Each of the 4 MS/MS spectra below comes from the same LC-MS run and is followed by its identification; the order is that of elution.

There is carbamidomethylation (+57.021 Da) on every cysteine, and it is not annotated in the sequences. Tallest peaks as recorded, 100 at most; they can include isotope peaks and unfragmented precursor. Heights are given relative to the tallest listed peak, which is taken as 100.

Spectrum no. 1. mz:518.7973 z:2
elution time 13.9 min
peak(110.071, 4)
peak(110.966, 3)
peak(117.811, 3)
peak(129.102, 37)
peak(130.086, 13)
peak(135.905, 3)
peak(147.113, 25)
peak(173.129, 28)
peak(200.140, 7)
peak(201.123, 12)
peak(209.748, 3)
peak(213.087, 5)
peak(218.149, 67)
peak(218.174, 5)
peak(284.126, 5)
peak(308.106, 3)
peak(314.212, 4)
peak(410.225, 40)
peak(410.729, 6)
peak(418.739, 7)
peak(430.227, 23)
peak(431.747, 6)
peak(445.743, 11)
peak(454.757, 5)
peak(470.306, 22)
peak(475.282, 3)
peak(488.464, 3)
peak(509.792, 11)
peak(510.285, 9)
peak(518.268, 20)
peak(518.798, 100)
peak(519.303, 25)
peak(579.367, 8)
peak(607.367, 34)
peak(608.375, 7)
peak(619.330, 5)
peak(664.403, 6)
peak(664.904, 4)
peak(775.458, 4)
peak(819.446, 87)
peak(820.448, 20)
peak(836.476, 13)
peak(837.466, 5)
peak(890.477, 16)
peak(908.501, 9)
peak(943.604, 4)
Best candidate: SLLRHPDAK
Certainty: 99%
Calculated mass: 1035.5825 Da; Protein match: 2-oxoglutarate dehydrogenase-like, mitochondrial (Ogdhl, E9Q7L0)
Peak labels: {"110.07": "imm(H)", "129.10": "y1-H2O", "130.09": "y1-NH3", "147.11": "y1", "173.13": "a2", "200.14": "y2-H2O", "201.12": "b2", "213.09": "PD internal", "218.15": "y2", "314.21": "b3", "410.23": "b7++", "410.73": "b7++ isotope", "418.74": "y7++", "430.23": "y4", "445.74": "b8++", "470.31": "b4", "475.28": "y8++", "509.79": "prec-H2O++", "510.29": "prec-NH3++", "518.80": "prec++", "519.30": "prec++ isotope", "607.37": "b5", "608.38": "b5 isotope", "819.45": "b7", "820.45": "b7 isotope", "836.48": "y7", "890.48": "b8"}

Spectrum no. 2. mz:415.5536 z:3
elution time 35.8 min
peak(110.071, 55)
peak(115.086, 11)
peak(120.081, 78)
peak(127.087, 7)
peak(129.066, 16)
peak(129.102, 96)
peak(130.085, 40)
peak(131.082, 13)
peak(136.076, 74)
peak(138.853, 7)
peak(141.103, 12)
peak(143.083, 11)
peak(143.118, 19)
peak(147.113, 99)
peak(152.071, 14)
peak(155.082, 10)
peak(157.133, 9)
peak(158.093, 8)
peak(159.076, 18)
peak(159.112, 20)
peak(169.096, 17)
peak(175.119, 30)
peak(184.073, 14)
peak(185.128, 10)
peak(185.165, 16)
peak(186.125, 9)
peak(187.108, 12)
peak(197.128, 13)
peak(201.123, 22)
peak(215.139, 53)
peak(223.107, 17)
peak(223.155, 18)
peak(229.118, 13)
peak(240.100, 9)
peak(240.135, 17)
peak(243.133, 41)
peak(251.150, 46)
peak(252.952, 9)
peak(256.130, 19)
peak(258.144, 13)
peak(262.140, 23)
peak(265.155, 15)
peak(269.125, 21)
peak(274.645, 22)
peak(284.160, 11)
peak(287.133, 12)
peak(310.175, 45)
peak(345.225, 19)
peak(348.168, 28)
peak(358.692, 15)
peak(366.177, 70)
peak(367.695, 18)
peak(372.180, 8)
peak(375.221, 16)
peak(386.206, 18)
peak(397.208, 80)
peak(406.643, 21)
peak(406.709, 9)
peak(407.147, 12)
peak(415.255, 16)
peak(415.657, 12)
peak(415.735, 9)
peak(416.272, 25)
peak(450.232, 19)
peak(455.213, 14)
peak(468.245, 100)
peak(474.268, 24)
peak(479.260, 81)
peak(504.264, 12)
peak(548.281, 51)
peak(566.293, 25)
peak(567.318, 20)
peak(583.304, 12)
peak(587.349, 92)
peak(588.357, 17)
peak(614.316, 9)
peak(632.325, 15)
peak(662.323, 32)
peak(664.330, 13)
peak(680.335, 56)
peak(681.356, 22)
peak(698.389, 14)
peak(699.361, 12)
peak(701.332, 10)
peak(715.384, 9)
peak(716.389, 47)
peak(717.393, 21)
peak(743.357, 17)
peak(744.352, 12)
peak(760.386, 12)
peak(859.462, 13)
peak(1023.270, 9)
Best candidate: GAVSAVQQELDK
Certainty: 90%
Calculated mass: 1243.6408 Da; Protein match: Methionine aminopeptidase 2 (Metap2, O08663)
Peak labels: {"129.07": "b2", "129.10": "y1-H2O", "130.09": "y1-NH3", "147.11": "y1", "262.14": "y2", "372.18": "y6-NH3++", "375.22": "y3", "386.21": "b5", "504.26": "y4", "614.32": "y5-H2O", "632.33": "y5", "743.36": "y6-NH3", "760.39": "y6", "859.46": "y7"}

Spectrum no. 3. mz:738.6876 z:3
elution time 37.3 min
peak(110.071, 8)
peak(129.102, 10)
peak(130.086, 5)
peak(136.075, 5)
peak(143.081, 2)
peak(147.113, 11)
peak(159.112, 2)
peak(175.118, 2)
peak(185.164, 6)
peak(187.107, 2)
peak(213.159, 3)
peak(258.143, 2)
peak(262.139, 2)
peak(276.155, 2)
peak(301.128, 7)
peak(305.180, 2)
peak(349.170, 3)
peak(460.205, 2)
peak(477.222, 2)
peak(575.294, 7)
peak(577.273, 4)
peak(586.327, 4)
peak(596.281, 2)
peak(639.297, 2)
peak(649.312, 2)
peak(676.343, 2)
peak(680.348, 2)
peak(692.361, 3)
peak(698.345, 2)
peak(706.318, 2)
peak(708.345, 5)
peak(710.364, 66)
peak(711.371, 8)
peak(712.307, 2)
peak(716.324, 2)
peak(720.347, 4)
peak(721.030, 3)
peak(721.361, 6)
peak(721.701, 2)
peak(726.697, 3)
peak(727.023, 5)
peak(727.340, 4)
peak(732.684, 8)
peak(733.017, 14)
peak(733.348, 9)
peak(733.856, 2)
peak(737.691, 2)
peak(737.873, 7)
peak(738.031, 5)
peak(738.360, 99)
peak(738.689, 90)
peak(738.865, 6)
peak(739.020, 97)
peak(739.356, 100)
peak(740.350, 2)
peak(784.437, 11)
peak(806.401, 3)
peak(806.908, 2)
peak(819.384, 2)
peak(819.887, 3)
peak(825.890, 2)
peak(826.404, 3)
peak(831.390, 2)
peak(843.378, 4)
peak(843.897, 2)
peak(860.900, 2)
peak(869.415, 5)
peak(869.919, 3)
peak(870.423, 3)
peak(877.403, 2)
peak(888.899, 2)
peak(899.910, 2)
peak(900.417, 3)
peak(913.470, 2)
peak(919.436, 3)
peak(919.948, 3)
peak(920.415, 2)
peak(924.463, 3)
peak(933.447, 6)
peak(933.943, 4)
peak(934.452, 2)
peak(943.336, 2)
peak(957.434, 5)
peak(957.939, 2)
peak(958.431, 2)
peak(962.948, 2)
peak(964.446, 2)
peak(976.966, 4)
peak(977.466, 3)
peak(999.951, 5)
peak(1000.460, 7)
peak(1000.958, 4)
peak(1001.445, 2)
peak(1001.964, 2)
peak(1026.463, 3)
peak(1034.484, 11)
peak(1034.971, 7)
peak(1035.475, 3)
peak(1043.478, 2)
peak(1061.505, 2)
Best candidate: GRTFDEIASGFRQGGASQSDK
Certainty: 99%
Calculated mass: 2213.0461 Da
Peak labels: {"129.10": "y1-H2O", "130.09": "y1-NH3", "147.11": "y1", "262.14": "y2", "349.17": "y3", "460.21": "y4-NH3", "477.22": "y4", "577.27": "b5", "698.35": "y14++", "706.32": "b6", "732.68": "prec-H2O+++", "733.02": "prec-NH3+++", "733.35": "prec-NH3+++ isotope", "738.69": "prec+++", "739.02": "prec+++ isotope", "739.36": "prec+++ 2nd isotope", "819.38": "b7", "825.89": "b16++", "860.90": "b17-NH3++", "869.42": "b17++", "869.92": "b17++ isotope", "870.42": "b17++ 2nd isotope", "877.40": "y9", "933.45": "b18++", "933.94": "b18++ isotope", "934.45": "b18++ 2nd isotope", "976.97": "b19++", "977.47": "b19++ isotope", "1034.48": "b10"}

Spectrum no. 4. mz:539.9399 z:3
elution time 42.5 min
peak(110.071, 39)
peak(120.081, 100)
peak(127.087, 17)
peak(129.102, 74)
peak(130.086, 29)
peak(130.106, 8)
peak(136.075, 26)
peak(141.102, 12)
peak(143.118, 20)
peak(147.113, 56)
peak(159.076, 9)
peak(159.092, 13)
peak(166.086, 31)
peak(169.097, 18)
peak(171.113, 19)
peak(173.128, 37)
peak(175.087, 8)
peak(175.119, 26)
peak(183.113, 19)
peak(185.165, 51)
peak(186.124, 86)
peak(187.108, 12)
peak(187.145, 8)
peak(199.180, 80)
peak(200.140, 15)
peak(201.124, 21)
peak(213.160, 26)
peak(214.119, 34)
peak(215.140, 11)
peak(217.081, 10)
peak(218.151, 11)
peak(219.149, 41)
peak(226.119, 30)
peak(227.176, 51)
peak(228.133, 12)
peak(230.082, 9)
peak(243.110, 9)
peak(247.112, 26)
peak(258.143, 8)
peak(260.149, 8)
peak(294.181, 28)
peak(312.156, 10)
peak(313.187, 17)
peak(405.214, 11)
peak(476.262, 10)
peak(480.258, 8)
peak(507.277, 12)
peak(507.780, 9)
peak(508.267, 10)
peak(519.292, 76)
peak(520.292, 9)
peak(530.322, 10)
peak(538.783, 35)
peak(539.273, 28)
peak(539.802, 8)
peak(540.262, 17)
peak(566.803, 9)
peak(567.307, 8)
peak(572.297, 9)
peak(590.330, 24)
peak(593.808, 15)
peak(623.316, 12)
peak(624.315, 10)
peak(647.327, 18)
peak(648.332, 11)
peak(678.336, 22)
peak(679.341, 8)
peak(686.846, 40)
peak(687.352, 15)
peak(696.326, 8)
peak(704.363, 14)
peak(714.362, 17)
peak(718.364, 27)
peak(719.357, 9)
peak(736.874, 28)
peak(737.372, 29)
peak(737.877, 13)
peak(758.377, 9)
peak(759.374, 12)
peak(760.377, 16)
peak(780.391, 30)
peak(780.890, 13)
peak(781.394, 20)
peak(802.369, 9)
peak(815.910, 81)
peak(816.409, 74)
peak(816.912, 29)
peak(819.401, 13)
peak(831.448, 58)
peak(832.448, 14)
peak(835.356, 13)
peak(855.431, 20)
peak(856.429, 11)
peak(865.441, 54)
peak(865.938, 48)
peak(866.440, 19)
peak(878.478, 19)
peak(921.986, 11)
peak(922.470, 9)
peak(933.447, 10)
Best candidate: IILTDENDNAPQFK
Certainty: 99%
Calculated mass: 1616.8046 Da; Protein match: Protocadherin Fat 2 (Fat2, Q5F226)
Peak labels: {"120.08": "imm(F)", "129.10": "y1-H2O", "130.09": "y1-NH3", "130.11": "y1-H2O isotope", "147.11": "y1", "199.18": "a2", "227.18": "b2", "260.15": "y4++", "294.18": "y2", "405.21": "y3-NH3", "519.29": "y4", "520.29": "y4 isotope", "590.33": "y5", "696.33": "y12++", "802.37": "y7-NH3", "819.40": "y7", "933.45": "y8"}

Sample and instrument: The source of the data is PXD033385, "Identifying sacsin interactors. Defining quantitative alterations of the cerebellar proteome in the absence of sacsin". The study's record names Homo sapiens and Mus musculus. Sample conditions: strain: C57BL/6; material: cerebellum; genotype: wild type; extract: whole tissue lysate (8 M urea); method: Orbitrap Exploris 480. The digesting enzyme was trypsin. Fragmentation method: HCD.